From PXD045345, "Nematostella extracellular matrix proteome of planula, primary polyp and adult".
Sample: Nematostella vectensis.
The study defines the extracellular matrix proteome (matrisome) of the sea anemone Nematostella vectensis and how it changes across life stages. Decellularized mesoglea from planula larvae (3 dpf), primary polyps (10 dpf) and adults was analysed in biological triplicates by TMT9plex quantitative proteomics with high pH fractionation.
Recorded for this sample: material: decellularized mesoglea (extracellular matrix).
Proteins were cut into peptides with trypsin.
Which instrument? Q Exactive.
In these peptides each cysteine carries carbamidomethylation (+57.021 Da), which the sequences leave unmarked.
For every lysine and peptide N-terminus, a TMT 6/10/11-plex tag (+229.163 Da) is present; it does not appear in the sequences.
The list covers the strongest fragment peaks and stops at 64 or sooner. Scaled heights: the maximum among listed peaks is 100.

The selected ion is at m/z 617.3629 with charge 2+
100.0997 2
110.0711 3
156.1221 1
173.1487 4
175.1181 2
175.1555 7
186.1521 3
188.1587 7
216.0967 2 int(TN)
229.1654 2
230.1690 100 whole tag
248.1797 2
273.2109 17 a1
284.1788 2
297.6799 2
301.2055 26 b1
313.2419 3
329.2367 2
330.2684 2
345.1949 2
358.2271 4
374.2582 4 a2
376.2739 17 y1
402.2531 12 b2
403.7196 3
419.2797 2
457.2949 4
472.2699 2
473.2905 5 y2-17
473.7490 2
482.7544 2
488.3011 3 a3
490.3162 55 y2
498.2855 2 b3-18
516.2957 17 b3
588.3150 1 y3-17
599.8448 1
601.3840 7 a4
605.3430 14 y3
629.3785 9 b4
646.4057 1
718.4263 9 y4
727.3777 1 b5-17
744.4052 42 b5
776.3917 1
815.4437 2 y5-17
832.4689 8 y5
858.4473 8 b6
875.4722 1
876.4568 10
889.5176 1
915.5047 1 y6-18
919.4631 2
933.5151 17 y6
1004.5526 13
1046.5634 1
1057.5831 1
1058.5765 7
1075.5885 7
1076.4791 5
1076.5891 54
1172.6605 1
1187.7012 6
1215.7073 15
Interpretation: ATNLDNK (prob. 99%)
Modified residues: only the fixed ones | Chemical formula: C47[13C]8H94N12[15N]2O17 | Explained intensity: 66% | Bonds covered: 6 of 6 | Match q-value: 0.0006 | Source protein: Copine-3 (NEMVEDRAFT_v1g168144, A7S9X6) | Order taken from the database: none